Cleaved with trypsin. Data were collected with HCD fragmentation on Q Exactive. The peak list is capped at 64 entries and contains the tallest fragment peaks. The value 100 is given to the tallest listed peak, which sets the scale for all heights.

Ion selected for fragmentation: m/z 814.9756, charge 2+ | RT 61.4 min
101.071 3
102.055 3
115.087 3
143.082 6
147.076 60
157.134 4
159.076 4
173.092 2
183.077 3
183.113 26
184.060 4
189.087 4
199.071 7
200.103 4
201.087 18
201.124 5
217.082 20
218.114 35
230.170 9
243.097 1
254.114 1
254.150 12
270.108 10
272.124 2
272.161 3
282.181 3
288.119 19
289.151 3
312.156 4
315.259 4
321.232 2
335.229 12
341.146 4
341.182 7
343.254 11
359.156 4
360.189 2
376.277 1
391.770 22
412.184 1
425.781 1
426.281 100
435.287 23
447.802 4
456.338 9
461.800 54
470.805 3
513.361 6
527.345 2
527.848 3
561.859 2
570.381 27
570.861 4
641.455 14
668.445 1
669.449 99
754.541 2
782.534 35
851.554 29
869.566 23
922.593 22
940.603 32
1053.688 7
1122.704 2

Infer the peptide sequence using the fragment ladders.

The 2+ precursor ion, m/z 814.9756, has neutral mass 1627.937 Da.

Reading from the C-terminal end, the y series starts at water plus a proton (19.018):
y1 147.076: +128.058 = Q
y2 218.114: +71.038 = A
y3 289.151: +71.037 = A
y4 360.189: +71.038 = A
Final y -> MH+: 1268.75 = residues left unassigned

b ladder, read from the N-terminal end, beginning with a proton (1.007):
b1 343.254: +342.247 = L/I with the terminal +229.16
b2 456.338: +113.084 = L/I
b3 513.361: +57.023 = G
b4 570.381: +57.020 = G
b5 669.449: +99.068 = V
b6 782.534: +113.085 = L/I
b7 869.566: +87.032 = S
b8 940.603: +71.037 = A
b9 1053.688: +113.085 = L/I

Joining the ladders at b 1053.688 and y 360.189: 216.07 = a gap, perhaps D + T, or E + S

What the steps support is [TMT6plex]-LLGGVLSAL[gap 216.07]AAAQ; they leave the rest open. L = Leu or Ile.

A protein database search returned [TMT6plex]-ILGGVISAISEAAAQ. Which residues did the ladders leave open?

216.07: SE, 216.075 by calculation
Peptide mass: 1627.935 Da (calculated).

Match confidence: near certain
Peak identities: y1 at 147.076; y2 at 218.114; y3 at 289.151; y4 at 360.189; b1 at 343.254; b2 at 456.338; b3 at 513.361; b4 at 570.381; b5 at 669.449; b6 at 782.534; b7 at 869.566; b8 at 940.603; b9 at 1053.688; y2-H2O at 200.103; y2-NH3 at 201.087; y3-NH3 at 272.124; b7-H2O at 851.554; b8-H2O at 922.593; b10-H2O at 1122.704; a1 at 315.259; a5 at 641.455; a6 at 754.541; int AA-CO at 115.087; int AA at 143.082; int SA at 159.076; int IS-H2O at 183.113; int SE-CO at 189.087; int SE-H2O at 199.071; int IS at 201.124; int SE at 217.082; int ISA-H2O at 254.150; int SEA-H2O at 270.108; int ISA at 272.161; int SEA at 288.119; int SEAA at 359.156; Imm-Q at 101.071; Imm-E at 102.055; tag ion at 230.170